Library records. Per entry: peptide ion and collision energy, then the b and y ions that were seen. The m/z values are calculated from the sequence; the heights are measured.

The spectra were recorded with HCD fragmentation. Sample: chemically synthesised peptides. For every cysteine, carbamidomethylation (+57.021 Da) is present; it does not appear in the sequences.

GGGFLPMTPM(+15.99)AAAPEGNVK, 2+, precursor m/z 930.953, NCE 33
147.1128 62 y_1
172.0717 97 b_3
319.1401 100 b_4
550.7739 47 y_11²⁺
601.2977 56 y_12²⁺
643.3409 69 y_6
714.3781 48 y_7
1100.5405 59 y_11
1201.5881 23 y_12
1429.6814 49 y_14

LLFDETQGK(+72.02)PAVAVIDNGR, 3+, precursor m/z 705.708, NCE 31
175.1190 22 y_1
227.1754 21 b_2
232.1404 5 y_2
287.6508 1 y_5²⁺
337.1850 1 y_6²⁺
346.1833 33 y_3
374.2438 4 b_3
422.2378 6 y_8²⁺
461.2103 33 y_4
506.2827 17 y_10²⁺
552.7822 7 b_9²⁺
574.2944 67 y_5
618.3134 14 b_5
636.8271 1 b_11²⁺
673.3628 73 y_6
719.3610 9 b_6
744.3999 100 y_7
843.4683 48 y_8
847.4196 11 b_7
904.4411 8 b_8
914.5054 19 y_9
942.4911 1 b_17²⁺
944.9736 2 y_17²⁺
971.0018 1 b_18²⁺
1011.5582 86 y_10
1104.5571 19 b_9
1211.6743 2 y_11
1268.6957 2 y_12
1272.6471 2 b_11
1371.7155 1 b_12

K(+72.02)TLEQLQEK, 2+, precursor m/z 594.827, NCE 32
147.1128 69 y_1
276.1554 34 y_2
302.1711 55 b_2
404.2140 18 y_3
415.2551 8 b_3
517.2980 38 y_4
544.2977 3 b_4
645.3566 27 y_5
672.3563 2 b_5
774.3992 52 y_6
785.4404 14 b_6
887.4833 100 y_7
913.4989 4 b_7
988.5309 38 y_8

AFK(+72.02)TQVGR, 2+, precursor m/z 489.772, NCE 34
175.1190 32 y_1
219.1128 9 b_2
232.1404 12 y_2
331.2088 13 y_3
380.7192 7 y_6²⁺
419.2289 11 b_3
454.2534 5 y_7²⁺
459.2674 24 y_4
560.3151 100 y_5
760.4312 77 y_6
907.4996 2 y_7